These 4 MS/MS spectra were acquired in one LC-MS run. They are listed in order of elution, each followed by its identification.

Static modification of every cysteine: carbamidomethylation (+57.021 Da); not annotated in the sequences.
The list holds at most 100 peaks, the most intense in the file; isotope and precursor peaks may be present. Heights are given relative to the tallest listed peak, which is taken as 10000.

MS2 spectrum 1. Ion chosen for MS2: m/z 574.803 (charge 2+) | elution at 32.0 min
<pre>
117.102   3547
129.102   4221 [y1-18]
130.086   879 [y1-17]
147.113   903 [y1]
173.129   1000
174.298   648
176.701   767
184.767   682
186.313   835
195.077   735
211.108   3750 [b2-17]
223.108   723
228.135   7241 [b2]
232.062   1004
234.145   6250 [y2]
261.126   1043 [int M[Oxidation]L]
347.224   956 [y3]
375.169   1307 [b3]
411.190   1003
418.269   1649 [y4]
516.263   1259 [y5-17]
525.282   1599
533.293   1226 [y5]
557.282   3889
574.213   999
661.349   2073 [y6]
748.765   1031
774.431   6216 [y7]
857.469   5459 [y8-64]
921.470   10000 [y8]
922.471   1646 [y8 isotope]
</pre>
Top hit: VQM[Oxidation]LQDAISK [confident]
Intensity explained: 75%; Source protein: Hsp90 co-chaperone Cdc37 (CDC37, Q16543)

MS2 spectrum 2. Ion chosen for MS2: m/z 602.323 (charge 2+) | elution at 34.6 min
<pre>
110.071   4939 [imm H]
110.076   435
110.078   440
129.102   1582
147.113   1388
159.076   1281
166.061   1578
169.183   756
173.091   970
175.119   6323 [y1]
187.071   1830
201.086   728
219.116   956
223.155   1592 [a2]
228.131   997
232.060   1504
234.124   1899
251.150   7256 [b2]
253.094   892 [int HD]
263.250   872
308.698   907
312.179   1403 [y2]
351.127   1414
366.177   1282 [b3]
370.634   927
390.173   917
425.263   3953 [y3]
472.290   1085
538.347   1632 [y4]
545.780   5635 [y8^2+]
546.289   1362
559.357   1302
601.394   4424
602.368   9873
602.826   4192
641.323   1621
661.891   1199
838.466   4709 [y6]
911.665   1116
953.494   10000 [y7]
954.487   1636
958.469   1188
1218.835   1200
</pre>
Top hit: LHDNWILHR [confident]
Intensity explained: 49%

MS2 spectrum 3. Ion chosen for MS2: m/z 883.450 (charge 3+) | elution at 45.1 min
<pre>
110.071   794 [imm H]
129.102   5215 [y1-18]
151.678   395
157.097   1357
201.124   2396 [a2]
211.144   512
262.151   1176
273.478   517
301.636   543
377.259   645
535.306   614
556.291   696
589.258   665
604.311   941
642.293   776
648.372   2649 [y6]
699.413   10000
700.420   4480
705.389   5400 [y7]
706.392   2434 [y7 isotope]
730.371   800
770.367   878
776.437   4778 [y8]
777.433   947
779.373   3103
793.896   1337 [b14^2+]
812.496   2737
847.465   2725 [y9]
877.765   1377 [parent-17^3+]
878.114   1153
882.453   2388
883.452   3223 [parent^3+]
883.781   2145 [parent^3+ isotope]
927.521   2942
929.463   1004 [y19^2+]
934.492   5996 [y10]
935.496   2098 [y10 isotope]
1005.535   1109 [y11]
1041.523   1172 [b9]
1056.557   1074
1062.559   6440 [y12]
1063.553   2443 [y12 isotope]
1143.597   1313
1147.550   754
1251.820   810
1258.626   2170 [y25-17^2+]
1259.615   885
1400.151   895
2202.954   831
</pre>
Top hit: DLKETGFHLTTTNQGASAAGPGFSLK [probable]
Intensity explained: 56%

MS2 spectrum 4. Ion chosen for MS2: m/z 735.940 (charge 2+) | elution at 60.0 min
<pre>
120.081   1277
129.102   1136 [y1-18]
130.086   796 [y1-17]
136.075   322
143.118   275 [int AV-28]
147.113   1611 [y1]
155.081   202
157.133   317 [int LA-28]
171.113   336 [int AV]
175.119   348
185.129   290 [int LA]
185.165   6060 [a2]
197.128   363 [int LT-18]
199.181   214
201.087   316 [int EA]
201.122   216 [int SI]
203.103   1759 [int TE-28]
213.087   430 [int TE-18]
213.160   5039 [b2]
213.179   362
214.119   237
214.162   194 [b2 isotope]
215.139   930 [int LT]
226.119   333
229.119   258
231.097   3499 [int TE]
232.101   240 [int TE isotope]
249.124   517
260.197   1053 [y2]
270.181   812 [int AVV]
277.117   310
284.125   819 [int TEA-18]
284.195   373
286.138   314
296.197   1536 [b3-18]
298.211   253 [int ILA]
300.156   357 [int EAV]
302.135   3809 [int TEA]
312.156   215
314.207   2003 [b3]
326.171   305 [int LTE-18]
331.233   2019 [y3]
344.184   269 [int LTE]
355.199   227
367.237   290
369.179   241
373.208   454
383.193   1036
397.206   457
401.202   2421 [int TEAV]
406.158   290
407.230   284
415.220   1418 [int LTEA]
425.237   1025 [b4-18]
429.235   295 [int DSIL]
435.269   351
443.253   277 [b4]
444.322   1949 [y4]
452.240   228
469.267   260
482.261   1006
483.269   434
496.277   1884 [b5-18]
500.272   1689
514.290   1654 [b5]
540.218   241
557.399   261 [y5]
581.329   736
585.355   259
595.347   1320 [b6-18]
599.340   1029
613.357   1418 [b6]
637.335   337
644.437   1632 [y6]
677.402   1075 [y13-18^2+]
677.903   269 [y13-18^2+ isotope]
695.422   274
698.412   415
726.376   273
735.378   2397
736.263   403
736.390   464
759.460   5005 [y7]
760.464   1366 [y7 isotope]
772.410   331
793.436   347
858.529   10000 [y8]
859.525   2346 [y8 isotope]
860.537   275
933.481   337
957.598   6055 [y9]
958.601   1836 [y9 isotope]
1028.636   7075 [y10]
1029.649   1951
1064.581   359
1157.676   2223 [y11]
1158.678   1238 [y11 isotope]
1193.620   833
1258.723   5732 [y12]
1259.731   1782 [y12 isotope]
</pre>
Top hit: VLTEAVVDSILAIK [confident]
Intensity explained: 81%; Source protein: T-complex protein 1 subunit zeta (CCT6A, P40227)

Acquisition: The sample material stems from Homo sapiens. Method used for fragmentation: HCD.